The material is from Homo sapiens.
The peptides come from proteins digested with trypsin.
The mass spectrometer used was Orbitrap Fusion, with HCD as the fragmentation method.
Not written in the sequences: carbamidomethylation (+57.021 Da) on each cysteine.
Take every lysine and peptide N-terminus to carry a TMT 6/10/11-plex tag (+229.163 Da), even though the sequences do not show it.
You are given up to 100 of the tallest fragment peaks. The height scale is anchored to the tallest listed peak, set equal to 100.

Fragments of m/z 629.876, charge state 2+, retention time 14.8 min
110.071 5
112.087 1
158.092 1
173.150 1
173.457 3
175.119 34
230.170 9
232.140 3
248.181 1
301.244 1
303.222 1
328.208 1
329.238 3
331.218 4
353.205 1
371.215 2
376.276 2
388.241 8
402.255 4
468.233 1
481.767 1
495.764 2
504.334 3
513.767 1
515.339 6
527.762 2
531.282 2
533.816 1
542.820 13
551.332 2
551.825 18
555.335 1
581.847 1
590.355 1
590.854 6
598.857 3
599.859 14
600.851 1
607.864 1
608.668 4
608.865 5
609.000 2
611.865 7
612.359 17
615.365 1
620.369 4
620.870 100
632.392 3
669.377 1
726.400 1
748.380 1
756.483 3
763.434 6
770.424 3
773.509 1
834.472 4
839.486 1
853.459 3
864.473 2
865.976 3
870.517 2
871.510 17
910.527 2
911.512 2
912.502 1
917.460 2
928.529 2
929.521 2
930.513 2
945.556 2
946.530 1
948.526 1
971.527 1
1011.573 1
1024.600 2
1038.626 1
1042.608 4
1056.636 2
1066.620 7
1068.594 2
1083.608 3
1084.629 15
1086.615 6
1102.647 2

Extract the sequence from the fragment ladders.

The precursor sits at m/z 629.876 with charge 2+, so the neutral mass is 1257.737 Da.

b series, N-terminal end first, starting from the mass of a proton (1.007):
b1 331.218: +330.211 = T with the terminal +229.16
b2 402.255: +71.037 = A
b3 515.339: +113.084 = L/I
b5 756.483: +241.144 = perhaps L/I + Q (order unknown)
b6 871.510: +115.027 = D
b7 928.529: +57.019 = G
b8 1084.629: +156.100 = R
Remaining mass between the last b ion and MH+ - H2O: 156.11 = R

From these steps alone: TAL<gap 241.144>DGRR. Any L could be I.

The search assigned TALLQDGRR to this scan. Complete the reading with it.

241.144: LQ, 241.143 by calculation
The whole peptide comes to 1257.736 Da, against 1257.737 measured.

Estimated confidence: 0.98
Ion assignments:
112.087	immonium R-NH3
158.092	y1-NH3
175.119	y1
230.170	cleaved tag
303.222	a1
331.218	b1
371.215	y3-NH3
388.241	y3
402.255	b2
515.339	b3
533.816	b8-H2O++
542.820	b8++
620.870	precursor-H2O++
726.400	y6-H2O
756.483	b5
839.486	y7-H2O
871.510	b6
910.527	b7-H2O
911.512	b7-NH3
928.529	b7
1056.636	a8
1066.620	b8-H2O
1084.629	b8
Likely also present: VPENTMHAM[Oxidation]QQK, charge 3, m/z 630.00; its peaks: y1 376.276, y2 504.334, b3 555.335, y3 632.392, b4 669.377, b5 770.424